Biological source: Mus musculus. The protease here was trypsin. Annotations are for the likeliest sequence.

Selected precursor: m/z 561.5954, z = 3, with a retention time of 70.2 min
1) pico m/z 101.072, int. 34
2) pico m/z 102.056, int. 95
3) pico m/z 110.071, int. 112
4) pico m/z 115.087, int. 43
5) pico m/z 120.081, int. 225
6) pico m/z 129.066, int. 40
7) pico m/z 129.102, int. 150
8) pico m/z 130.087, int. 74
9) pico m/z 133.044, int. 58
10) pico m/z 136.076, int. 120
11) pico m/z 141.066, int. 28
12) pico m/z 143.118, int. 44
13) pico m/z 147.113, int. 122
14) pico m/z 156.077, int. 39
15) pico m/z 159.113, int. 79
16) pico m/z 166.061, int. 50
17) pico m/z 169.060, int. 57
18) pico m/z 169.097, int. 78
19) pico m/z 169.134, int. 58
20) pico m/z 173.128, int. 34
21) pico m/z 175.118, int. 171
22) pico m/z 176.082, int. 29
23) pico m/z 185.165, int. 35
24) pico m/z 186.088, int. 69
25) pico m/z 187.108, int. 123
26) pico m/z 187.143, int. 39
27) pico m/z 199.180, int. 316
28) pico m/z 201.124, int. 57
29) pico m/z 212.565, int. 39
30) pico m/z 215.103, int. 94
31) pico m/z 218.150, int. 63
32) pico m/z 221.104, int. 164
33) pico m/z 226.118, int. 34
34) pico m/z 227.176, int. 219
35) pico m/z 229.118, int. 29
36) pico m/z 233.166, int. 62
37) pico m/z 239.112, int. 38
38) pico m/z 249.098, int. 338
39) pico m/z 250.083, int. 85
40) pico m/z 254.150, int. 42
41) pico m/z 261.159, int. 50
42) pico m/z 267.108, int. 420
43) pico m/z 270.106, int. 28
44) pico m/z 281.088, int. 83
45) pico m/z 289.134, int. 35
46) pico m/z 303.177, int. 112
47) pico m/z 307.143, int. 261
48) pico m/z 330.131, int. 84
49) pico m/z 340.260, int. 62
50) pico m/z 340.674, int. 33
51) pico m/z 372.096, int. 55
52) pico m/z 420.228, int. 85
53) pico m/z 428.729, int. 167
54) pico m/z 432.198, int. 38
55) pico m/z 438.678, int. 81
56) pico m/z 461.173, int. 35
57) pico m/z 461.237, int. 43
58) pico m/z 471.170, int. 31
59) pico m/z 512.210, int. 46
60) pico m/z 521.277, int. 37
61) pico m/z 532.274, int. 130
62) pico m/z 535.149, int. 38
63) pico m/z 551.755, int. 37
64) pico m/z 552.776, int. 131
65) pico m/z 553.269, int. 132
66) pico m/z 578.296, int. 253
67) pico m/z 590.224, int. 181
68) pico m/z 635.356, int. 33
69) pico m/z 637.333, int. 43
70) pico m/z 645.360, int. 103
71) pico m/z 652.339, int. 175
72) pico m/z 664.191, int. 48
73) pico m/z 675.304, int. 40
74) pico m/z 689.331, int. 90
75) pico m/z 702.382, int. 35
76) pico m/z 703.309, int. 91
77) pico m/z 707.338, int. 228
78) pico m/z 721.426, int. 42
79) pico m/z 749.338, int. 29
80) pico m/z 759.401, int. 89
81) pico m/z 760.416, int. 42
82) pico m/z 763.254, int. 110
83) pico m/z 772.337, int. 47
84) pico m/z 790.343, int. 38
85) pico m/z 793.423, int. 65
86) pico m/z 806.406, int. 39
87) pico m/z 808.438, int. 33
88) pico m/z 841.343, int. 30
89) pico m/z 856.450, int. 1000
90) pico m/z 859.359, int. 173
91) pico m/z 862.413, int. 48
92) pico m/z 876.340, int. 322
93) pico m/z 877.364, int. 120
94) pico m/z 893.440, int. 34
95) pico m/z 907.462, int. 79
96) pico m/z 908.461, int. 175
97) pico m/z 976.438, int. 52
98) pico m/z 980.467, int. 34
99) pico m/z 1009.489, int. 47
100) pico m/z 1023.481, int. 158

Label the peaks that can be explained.
102.056 is E immonium; 129.102 is y1-H2O; 130.087 is y1-NH3; 133.044 is C(cam) immonium; 147.113 is y1; 169.097 is b2-NH3; 289.134 is y2-H2O; 307.143 is y2; 420.228 is y3; 521.277 is y4; 578.296 is y5; 590.224 is b5; 689.331 is y6-H2O; 703.309 is b6; 707.338 is y6; 749.338 is y13 2+; 772.337 is b7-H2O; 790.343 is b7; 806.406 is y7; 859.359 is b8-H2O; 877.364 is b8; 893.440 is y8; 976.438 is b9; 980.467 is y9

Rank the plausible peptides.
KGDC[+57.0215]EISSVEGTLC[+57.0215]K
Estimated confidence: secure